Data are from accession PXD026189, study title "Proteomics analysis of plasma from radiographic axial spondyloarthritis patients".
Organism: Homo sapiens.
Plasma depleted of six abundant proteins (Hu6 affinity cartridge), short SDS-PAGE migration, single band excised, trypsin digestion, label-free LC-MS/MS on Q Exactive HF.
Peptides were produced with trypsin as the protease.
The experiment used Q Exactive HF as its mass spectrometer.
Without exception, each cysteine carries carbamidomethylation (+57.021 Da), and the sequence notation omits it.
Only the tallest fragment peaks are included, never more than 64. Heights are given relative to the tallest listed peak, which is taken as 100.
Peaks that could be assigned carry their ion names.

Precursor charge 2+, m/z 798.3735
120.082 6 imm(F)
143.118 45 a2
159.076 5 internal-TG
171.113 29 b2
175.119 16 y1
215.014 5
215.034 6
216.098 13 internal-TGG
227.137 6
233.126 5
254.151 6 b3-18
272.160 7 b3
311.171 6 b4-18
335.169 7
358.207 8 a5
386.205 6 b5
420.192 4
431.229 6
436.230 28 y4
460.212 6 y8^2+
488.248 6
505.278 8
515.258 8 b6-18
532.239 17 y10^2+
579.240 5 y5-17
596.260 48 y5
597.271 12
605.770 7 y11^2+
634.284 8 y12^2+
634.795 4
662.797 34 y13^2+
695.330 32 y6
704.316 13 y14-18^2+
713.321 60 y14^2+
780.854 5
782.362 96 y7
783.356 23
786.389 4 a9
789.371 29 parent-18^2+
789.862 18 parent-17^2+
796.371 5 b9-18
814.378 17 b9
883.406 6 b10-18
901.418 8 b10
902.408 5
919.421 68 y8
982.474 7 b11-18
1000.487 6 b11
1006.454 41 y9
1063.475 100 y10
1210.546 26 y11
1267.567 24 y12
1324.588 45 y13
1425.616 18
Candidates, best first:
  GLTGGFGSHSVCGGFR [secure, 99%]
Modifications: only the fixed ones | Elemental formula: C68H102N22O21S | Precursor error: +0.9 ppm | Explained intensity: 88% | Bond coverage: 12 of 15